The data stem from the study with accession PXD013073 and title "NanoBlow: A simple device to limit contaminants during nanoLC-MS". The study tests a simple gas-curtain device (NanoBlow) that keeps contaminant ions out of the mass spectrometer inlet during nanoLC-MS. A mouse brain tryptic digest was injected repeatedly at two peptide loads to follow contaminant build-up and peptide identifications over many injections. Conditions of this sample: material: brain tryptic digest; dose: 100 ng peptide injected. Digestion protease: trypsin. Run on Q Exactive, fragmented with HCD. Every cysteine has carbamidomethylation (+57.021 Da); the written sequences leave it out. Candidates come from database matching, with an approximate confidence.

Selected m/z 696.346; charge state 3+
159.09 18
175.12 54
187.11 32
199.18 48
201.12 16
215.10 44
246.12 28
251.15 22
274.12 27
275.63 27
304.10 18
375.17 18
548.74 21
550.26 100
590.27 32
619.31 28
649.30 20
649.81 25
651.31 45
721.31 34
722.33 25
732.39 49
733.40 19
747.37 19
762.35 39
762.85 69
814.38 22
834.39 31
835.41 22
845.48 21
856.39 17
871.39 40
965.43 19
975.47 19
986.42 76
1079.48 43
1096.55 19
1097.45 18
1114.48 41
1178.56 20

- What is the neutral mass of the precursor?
  Applying (m/z − 1.00728) × 3 yields 2086.016 Da.

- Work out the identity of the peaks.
    175.12 y1
  199.18 a2
  275.63 y4^2
  548.74 y9-H2O^2
  550.26 y4
  651.31 y5
  732.39 b6
  814.38 y6
  845.48 b7
  871.39 y7
  986.42 y8
  1097.45 y9-NH3
  1114.48 y9

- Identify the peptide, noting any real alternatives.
  1. LIKDDFLQQN[Deamidated]GYTPYDR	confident

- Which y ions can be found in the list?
  y1, y4, y5, y6, y7, y8 and y9.

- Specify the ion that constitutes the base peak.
  m/z 550.26 = y4; the last 4 residues (PYDR), charge 1+.